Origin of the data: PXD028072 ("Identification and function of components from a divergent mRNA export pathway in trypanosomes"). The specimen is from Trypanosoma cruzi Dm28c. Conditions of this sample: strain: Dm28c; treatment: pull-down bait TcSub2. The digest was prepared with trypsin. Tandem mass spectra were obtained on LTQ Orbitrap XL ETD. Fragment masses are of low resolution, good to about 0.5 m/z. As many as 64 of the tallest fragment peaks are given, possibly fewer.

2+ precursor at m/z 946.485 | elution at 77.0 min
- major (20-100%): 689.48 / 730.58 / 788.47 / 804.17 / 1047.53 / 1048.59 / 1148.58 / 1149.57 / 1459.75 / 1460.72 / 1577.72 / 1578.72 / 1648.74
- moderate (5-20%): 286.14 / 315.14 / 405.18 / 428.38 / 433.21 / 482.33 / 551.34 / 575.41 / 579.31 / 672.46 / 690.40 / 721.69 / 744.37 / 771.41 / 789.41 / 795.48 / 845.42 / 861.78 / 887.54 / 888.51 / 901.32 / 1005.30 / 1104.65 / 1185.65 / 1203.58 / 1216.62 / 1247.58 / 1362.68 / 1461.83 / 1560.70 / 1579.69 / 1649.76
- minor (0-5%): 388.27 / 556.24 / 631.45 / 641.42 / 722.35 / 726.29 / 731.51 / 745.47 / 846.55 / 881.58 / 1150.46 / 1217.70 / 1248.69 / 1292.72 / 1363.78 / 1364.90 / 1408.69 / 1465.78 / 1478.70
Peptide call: GIDFPDVTC[Carbamidomethyl]VVNFIAPK
Reliability: very high
Modifications: carbamidomethylation on C9; Molecular formula: C87H134N20O25S; Theoretical neutral mass: 1890.9550 Da; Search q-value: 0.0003; From protein: RNA helicase (TCDM_06371, V5BL56); Protein's organism: Trypanosoma cruzi
Explained peaks: b3 (286.14) | y3 (315.14) | a4 (405.18) | y4 (428.38) | b4 (433.21) | y5 (575.41) | y6-NH3 (672.46) | y6 (689.48) | y6 iso1 (690.40) | b7-H2O (726.29) | y13++ (730.58) | b7 (744.37) | b7 iso1 (745.47) | y7-NH3 (771.41) | y7 (788.47) | y7 iso1 (789.41) | y14++ (804.17) | b8 (845.42) | b8 iso1 (846.55) | y8 (887.54) | y8 iso1 (888.51) | b9 (1005.30) | y9 (1047.53) | y9 iso1 (1048.59) | y10 (1148.58) | y10 iso1 (1149.57) | b11-H2O (1185.65) | b11 (1203.58) | y11 (1247.58) | y11 iso1 (1248.69) | y12 (1362.68) | y12 iso1 (1363.78) | y13 (1459.75) | y13 iso1 (1460.72) | b14-NH3 (1560.70) | b14 (1577.72) | b14 iso1 (1578.72) | b15 (1648.74) | b15 iso1 (1649.76)